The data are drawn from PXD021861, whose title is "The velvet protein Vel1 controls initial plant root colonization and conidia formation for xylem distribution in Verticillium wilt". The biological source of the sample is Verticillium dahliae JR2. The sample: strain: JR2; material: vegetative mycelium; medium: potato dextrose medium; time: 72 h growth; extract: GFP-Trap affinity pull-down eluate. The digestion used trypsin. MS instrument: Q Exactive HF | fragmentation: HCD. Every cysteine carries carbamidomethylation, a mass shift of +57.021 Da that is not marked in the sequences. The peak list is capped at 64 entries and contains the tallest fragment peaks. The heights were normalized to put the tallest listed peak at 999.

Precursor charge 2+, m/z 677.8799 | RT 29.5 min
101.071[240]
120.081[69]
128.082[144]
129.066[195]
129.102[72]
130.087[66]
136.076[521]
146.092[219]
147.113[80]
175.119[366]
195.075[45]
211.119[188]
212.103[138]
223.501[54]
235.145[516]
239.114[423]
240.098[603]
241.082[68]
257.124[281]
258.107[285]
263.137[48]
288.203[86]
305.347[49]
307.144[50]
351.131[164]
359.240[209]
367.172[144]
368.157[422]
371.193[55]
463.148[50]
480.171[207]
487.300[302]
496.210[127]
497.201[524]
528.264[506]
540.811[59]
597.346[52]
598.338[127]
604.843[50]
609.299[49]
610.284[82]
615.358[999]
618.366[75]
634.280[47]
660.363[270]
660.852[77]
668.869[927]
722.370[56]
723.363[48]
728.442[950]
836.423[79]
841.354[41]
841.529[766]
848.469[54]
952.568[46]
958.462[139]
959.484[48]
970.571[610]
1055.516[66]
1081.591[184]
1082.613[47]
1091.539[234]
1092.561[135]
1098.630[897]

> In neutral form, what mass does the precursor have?
Using (m/z − 1.00728) × 2, the mass is 1353.745 Da.

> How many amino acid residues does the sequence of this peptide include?
11 amino acid residues.

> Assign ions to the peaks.
175.119 → y1
288.203 → y2
359.240 → y3
487.300 → y4
615.358 → y5
728.442 → y6
841.529 → y7
970.571 → y8
1098.630 → y9
257.124 → b2
540.811 → y9-H2O^2
604.843 → y10-H2O^2
239.114 → b2-H2O
240.098 → b2-NH3
367.172 → b3-H2O
368.157 → b3-NH3
497.201 → b4-NH3
609.299 → b5-H2O
610.284 → b5-NH3
723.363 → b6-NH3
101.071 → a1
668.869 → parent-H2O^2
258.107 → internal-QE
371.193 → internal-QEL

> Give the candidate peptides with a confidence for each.
  QQQELIQQALR (confident, 99%)

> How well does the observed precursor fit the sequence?
Error +6.5 ppm vs. calculated m/z 677.8755.